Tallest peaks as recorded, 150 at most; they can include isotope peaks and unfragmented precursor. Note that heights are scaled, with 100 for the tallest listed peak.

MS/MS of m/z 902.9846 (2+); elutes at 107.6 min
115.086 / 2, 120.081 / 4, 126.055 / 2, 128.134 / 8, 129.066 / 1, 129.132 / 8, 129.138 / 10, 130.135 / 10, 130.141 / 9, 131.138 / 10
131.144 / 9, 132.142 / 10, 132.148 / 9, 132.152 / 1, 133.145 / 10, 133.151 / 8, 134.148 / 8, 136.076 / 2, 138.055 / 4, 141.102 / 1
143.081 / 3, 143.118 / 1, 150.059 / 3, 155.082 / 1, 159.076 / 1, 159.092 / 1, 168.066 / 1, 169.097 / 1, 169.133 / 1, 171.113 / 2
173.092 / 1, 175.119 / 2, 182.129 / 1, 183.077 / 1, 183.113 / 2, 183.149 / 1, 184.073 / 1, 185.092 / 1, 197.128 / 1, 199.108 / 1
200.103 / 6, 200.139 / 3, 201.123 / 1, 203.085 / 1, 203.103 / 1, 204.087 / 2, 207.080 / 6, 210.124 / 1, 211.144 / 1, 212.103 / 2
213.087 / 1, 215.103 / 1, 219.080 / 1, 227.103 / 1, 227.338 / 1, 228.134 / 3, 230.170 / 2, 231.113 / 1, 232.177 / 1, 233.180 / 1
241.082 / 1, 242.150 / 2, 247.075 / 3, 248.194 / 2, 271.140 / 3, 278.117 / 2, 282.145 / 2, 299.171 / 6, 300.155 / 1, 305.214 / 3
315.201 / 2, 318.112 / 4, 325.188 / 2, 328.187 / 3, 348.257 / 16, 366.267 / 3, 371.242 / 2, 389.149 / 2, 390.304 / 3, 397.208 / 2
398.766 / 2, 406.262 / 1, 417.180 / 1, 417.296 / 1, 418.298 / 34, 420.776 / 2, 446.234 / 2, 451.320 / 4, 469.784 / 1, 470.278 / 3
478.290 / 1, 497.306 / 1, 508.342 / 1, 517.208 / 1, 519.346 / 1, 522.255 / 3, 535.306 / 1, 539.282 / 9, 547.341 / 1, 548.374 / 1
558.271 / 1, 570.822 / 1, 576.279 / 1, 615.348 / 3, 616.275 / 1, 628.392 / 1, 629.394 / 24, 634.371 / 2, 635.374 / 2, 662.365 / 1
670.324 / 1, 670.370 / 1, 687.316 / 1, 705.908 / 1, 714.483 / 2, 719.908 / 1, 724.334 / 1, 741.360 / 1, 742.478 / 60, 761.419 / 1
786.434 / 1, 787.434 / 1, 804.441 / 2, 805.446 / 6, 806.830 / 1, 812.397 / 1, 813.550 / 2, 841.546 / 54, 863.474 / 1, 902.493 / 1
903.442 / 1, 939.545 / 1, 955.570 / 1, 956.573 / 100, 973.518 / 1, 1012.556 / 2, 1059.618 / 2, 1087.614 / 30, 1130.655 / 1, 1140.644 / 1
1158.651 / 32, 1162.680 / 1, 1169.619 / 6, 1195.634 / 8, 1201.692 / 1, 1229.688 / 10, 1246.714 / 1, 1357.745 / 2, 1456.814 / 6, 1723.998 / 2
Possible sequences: {"[TMTpro]-LPNLVDMAAQVAAGM": "secure, 99%"}
Formula: C72[13C]7H134N18[15N]2O23S2; Bonds covered: 13 of 14; Protein match: Tyrosine-protein kinase Fyn (Fyn, Q62844); Location: 364-378; Taxon: Rattus norvegicus; Measured neutral mass: 1803.955 Da; Peptide ends: one end was not made by the enzyme
Peaks accounted for: int. AA-CO (115.086), reporter ion (128.134), int. AG (129.066), reporter ion (129.132), reporter ion (129.138), reporter ion (130.135), reporter ion (130.141), reporter ion (131.138), reporter ion (131.144), reporter ion (132.142), reporter ion (132.148), reporter ion (132.152), reporter ion (133.145), reporter ion (133.151), reporter ion (134.148), int. AA (143.081), int. VA-CO (143.118), y1 (150.059), int. VA (171.113), int. AQ (200.103), int. NL-CO (200.139), int. MA (203.085), y2 (207.080), int. PN (212.103), int. VD (215.103), int. DM-CO (219.080), int. NL (228.134), int. VAA (242.150), int. DM (247.075), int. AAQ (271.140), y3 (278.117), int. AQV (299.171), whole tag (305.214), int. DMA (318.112), int. PNL (325.188), int. LVD (328.187), int. DMAA (389.149), a1 (390.304), int. VDMA (417.180), b1 (418.298), int. PNLVD (539.282), y6 (576.279), b3 (629.394), int. PNLVDM (670.324), a4 (714.483), b4 (742.478), a5 (813.550), b5 (841.546), b6-NH3 (939.545), b6 (956.573), a7 (1059.618), b7 (1087.614), a8 (1130.655), b8-H2O (1140.644), b8 (1158.651), a9 (1201.692), b9 (1229.688), b10 (1357.745), b11 (1456.814)

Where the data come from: The sample was taken from Rattus norvegicus. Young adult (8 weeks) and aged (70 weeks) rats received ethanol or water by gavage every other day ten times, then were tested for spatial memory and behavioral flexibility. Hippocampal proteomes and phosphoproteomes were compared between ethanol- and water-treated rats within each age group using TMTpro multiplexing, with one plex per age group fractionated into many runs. Recorded for this sample: material: hippocampus; time: aged (70 weeks old at start); tmt mix: ethanol gavage and water gavage rats; fraction: 18. Digestion: trypsin. Spectra from Q Exactive HF.